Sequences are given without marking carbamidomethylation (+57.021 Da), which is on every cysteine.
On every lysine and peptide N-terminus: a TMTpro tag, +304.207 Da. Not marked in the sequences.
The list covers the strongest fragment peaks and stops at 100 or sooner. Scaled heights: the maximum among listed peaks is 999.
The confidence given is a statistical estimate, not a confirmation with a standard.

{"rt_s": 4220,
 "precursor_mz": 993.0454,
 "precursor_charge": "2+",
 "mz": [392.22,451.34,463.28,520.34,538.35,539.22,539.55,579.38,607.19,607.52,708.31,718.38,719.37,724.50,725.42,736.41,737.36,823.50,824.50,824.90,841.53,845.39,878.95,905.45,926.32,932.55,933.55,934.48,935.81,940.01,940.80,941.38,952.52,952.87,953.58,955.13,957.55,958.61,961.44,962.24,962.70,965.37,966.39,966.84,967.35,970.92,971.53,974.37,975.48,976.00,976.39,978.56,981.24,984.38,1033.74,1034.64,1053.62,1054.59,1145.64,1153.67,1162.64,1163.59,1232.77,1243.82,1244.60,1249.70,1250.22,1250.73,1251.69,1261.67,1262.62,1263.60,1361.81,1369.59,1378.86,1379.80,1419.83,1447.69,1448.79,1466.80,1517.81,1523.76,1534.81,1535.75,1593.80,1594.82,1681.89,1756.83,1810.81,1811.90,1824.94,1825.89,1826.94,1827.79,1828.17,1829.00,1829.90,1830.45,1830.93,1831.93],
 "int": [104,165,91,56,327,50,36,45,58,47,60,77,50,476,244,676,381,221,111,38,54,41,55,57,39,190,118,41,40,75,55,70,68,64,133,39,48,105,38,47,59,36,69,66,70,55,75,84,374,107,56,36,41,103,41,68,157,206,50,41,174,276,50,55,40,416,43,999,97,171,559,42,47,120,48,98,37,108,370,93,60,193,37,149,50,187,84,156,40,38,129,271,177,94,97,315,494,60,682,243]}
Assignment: SAGSEPVTEVWSK, 99%
Mods: only the fixed ones | Elemental formula: C76[13C]14H143N17[15N]4O28 | Monoisotopic mass: 1984.0763 Da | Error: -0.0 ppm | Bonds covered: 10 of 12 | Protein match: phosphoserine phosphatase (KY5_1404c, A0A291Q491) | Protein positions: 260-272 | Stretches of unproven order: G3-S4, P6-V7
Fragment ions:
mz,ion
451.34,y1
538.35,y2
724.50,y3
823.50,y4
952.52,y5
1053.62,y6
1249.70,y8
1378.86,y9
1593.80,y12
392.22,b1
463.28,b2
736.41,b5
932.55,b7
1162.64,b9
1261.67,b10
1447.69,b11
1534.81,b12
1232.77,y8-17
1361.81,y9-17
1448.79,y10-17
718.38,b5-18
579.38,a4
708.31,a5
1419.83,a11
984.38,prec-18^2+
539.22,y2 iso1
725.42,y3 iso1
737.36,b5 iso1
824.50,y4 iso1
933.55,b7 iso1

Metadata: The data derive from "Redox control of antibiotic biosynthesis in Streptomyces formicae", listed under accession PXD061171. This one is from Streptomyces formicae. Conditions of this sample: material: whole-cell biomass; medium: SFM agar; time: 5 days growth. Protease used: trypsin. Spectra were acquired by CID fragmentation; the instrument was Orbitrap Eclipse. Fragments were measured at unit resolution, so match them within 0.5 m/z.